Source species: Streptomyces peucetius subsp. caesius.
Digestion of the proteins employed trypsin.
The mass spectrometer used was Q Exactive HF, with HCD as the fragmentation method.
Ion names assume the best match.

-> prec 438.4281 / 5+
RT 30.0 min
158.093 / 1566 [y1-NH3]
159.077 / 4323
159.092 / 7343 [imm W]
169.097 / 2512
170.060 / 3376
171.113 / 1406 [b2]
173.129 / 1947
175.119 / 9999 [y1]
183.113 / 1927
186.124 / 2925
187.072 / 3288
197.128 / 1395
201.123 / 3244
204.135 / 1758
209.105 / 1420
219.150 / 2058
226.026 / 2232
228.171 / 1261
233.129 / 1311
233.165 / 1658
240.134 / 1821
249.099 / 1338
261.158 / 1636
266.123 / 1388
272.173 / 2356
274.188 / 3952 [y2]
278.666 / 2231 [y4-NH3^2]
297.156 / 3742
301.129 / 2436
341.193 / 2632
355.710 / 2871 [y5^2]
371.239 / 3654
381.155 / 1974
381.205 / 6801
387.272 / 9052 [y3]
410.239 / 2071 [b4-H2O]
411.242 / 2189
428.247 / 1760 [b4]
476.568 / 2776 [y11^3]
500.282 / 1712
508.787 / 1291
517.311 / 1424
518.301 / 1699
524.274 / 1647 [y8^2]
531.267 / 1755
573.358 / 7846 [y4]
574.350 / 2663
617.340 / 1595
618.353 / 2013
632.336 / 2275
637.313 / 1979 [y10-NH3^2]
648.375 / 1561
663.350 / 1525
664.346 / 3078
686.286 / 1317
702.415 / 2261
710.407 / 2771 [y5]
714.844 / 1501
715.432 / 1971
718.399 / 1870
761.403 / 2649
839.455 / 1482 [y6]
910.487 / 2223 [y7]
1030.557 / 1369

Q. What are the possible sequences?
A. AVKEVAYHQDHAEHWLVR 99%

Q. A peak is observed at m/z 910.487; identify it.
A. The signal at m/z 910.487 corresponds to y7, namely the last 7 residues (AEHWLVR), charge 1+.

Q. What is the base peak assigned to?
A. The ion at m/z 175.119 is y1, corresponding to the last residue (R), charge 1+.